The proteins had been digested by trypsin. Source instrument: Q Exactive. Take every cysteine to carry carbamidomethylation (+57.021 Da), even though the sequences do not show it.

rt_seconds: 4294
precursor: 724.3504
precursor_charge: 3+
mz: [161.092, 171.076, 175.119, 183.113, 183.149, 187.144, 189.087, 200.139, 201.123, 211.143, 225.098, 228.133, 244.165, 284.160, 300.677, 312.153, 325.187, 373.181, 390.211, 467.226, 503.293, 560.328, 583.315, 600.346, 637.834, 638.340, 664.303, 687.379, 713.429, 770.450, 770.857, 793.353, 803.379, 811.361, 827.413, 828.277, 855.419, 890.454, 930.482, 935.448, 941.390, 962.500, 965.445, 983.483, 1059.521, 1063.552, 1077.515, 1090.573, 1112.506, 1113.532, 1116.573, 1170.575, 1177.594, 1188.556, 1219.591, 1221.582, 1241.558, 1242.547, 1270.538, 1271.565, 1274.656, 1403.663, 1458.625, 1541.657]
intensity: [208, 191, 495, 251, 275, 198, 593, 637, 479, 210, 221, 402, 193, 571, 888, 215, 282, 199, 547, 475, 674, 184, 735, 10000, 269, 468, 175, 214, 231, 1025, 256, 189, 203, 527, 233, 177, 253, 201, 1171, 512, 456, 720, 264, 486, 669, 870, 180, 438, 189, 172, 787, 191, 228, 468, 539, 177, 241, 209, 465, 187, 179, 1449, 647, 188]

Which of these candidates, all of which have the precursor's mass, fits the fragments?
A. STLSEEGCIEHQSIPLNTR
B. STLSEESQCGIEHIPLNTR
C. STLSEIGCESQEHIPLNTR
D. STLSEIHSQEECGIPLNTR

Selected: D, STLSEIHSQEECGIPLNTR. Matched ions (b and y): 10 for A, 10 for B, 11 for C and 20 for D.

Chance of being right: 0.99
Peak annotations: y5 = 600.35, y12 = 1403.66, y8 = 930.48, y7 = 770.45, y5²⁺ = 300.68, y5-NH3 = 583.32, y4 = 503.29, y9 = 1059.52, b13 = 1458.63, int LN-CO = 200.14, b2 = 189.09, b3-H2O = 284.16, y3 = 390.21, y16²⁺ = 935.45, y1 = 175.12, b9 = 983.48, int LS = 201.12, int SEIH = 467.23, y10 = 1188.56, int LN = 228.13, int PLN = 325.19, int IP-CO = 183.15, y13²⁺ = 770.86, b8 = 855.42, int LS-H2O = 183.11, b11 = 1241.56, y14²⁺ = 827.41, y6 = 713.43, int HS = 225.10, int IP = 211.14, a2 = 161.09, y3-NH3 = 373.18, b2-H2O = 171.08, y10-H2O = 1170.58, b10 = 1112.51